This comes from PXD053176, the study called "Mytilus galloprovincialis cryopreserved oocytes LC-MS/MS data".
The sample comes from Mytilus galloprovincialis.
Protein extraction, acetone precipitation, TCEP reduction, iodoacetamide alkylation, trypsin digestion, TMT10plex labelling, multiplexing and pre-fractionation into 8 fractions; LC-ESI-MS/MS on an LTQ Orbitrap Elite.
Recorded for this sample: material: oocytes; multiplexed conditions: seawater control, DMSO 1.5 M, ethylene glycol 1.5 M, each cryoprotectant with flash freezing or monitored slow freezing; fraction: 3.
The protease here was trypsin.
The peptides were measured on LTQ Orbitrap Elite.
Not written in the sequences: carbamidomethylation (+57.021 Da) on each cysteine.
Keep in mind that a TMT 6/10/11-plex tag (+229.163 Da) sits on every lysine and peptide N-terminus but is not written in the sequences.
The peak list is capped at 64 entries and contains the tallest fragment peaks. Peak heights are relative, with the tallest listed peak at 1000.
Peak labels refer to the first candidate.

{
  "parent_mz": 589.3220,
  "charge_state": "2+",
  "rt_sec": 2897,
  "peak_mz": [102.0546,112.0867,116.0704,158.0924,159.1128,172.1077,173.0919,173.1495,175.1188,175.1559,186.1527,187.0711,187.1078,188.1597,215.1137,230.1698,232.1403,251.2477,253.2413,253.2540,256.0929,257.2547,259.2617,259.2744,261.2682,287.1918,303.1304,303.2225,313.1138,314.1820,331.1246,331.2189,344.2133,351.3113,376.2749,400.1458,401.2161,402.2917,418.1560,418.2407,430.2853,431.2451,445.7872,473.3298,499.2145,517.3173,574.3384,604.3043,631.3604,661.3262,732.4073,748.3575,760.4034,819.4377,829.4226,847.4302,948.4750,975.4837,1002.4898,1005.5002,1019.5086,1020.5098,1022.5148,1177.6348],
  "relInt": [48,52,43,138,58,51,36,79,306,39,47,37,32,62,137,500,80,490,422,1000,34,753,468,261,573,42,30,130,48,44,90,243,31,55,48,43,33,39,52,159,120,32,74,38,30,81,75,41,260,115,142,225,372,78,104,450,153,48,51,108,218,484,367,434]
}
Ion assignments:
mz,ion
102.0546,Imm-E
112.0867,Imm-R-NH3
158.0924,y1-NH3
175.1188,y1
215.1137,y2-NH3
230.1698,intact tag
232.1403,y2
303.2225,a1
314.1820,y3-NH3
331.1246,SGGE internal
331.2189,b1
401.2161,y4-NH3
402.2917,a2
418.2407,y4
430.2853,b2
517.3173,b3
574.3384,b4
604.3043,y6
631.3604,b5
661.3262,y7
732.4073,a6
748.3575,y8
760.4034,b6
819.4377,a7
829.4226,b7-H2O
847.4302,b7
1177.6348,prec
What it could be:
- TVSGGESVGR (confidence 99%)
Mods: only the fixed ones | Chemical formula: C45[13C]4H85N14[15N]O18 | Monoisotopic mass: 1176.6302 Da | Precursor error: -0.6 ppm | Bond coverage: 9 of 9